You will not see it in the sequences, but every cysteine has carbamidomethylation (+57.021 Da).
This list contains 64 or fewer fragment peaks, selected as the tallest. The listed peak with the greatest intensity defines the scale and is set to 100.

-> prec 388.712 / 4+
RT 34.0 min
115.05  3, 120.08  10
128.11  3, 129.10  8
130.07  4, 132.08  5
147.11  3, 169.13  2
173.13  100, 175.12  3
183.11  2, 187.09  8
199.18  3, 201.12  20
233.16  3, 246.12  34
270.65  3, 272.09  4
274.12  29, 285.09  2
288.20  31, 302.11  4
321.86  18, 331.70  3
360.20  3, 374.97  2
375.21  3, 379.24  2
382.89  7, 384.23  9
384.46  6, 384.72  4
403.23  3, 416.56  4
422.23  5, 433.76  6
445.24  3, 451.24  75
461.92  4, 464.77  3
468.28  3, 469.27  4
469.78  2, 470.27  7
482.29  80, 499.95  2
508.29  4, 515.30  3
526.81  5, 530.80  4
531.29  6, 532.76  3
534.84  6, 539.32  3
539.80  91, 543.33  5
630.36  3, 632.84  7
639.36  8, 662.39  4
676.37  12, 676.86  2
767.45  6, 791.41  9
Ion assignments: y1+ 175.12, y2+ 288.20, y3+ 403.23, y4++ 270.65, y5+ 639.36, y6+ 767.45, y6++ 384.23, y7++ 433.76, y8++ 482.29, y8+++ 321.86, y9++ 539.80, y9+++ 360.20, y10++ 632.84, y10+++ 422.23, y11+++ 451.24, b2+ 201.12, y9-H2O++ 530.80, y9-NH3++ 531.29, b2-H2O+ 183.11, a2+ 173.13, precursor-NH3++++ 384.46, internal-SW-CO 246.12, internal-SW 274.12, internal-WD 302.11, internal-PVKVHD 676.37
Putative peptide: SISWDPVKVHDIR
Chance of being right: 99%
Modifications: none
Matched intensity: 78%
Bonds covered: 11 of 12
Observed mass: 1550.819 Da

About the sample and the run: Sample conditions: run type: standard. Fragmentation mode: HCD. Origin: chemical peptide synthesis.